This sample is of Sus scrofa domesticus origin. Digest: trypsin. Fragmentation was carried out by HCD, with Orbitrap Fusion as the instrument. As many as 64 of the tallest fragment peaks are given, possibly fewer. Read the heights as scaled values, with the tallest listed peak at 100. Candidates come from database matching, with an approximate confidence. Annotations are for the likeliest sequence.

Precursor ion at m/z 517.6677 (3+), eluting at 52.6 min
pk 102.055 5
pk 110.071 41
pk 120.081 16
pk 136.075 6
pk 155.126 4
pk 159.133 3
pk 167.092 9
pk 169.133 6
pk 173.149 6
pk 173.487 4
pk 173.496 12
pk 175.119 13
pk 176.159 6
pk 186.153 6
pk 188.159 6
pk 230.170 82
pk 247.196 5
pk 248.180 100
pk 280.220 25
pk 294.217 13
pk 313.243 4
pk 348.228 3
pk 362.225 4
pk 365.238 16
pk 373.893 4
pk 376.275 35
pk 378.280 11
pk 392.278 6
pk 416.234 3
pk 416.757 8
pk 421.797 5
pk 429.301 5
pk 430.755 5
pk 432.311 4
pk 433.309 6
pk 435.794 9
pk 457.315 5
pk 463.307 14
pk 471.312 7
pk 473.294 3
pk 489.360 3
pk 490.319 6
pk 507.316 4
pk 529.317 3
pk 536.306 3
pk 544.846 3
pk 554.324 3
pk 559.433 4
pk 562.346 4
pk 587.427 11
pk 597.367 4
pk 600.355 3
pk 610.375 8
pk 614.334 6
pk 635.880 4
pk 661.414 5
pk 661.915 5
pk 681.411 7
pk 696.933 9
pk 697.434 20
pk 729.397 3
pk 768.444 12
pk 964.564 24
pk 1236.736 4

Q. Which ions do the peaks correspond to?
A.
230.170	intact tag
376.275	y1
964.564	y7
120.081	immonium F
463.307	y2
294.217	b1^2
768.444	y5
587.427	b1
435.794	b4^2
610.375	y3
471.312	b5^2
681.411	y4
392.278	b3^2
559.433	a1
544.846	b6^2

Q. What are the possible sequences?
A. (tmt)-K(tmt)PVSAFSK(tmt) (confidence 99%)

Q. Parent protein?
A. Myosin-binding protein C, cardiac-type (A0A8D1JYK6), residues 81 to 88 (other genes whose proteins hold it: 23).

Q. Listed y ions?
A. y1, y2, y3, y4, y5 and y7.